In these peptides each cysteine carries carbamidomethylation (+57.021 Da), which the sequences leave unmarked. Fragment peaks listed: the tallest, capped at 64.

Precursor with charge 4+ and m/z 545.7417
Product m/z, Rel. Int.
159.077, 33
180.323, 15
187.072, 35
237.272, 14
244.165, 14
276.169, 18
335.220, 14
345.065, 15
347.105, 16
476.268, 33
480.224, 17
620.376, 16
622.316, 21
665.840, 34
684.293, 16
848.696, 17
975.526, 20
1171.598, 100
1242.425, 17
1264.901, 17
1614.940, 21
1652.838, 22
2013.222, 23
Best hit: ADCSSADGSSAGGHWNPTFKK - 0.60
Precursor neutral mass: 2178.938 Da
Explained peaks: 1171.598 [y(10)] | 187.072 [b(2)] | 159.077 [a(2)] | 1242.425 [b(14)-H2O] | 620.376 [y(5)] | 347.105 [b(3)]

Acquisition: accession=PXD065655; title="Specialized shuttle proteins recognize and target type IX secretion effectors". The sample was prepared from Flavobacterium johnsoniae. Protease for the digest: trypsin. Instrument used: Q Exactive Plus. Peaks come from MaxQuant's processed lists, in which most multiply charged fragments are given as 1+.